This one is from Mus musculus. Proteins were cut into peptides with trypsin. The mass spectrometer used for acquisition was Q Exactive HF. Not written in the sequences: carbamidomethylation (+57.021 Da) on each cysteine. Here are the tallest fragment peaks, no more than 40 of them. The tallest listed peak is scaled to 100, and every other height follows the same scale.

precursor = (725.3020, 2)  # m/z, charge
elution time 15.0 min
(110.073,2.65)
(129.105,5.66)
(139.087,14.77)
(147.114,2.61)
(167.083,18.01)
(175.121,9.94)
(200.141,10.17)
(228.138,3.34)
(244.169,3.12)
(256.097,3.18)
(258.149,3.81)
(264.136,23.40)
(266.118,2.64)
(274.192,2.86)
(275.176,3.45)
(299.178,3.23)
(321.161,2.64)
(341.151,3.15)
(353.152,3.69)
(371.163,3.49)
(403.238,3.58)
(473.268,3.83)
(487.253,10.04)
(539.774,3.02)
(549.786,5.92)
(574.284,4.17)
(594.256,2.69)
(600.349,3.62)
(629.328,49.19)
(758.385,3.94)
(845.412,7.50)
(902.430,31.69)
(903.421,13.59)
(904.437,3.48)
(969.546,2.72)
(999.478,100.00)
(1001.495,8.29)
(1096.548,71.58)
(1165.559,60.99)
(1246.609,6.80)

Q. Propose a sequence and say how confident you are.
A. DAS[Phospho]PPGSEPEIDR
Confidence in the match: 99%

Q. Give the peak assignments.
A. 175.121 is y1 | 256.097 is b3-H3PO4 | 353.152 is b4-H3PO4 | 403.238 is y3 | 539.774 is y10-H2O(2+) | 594.256 is b7-H3PO4 | 629.328 is y5 | 758.385 is y6 | 845.412 is y7 | 902.430 is y8 | 999.478 is y9 | 1096.548 is y10 | 1165.559 is y11-H3PO4

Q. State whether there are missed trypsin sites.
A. None.

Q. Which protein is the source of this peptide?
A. Ott protein (Ott, Q62012), residues 382 to 394 (other genes whose proteins hold it: 11).

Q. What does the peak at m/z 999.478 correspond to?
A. That peak, m/z 999.478, is y9: the last 9 residues (PGSEPEIDR), charge 1+.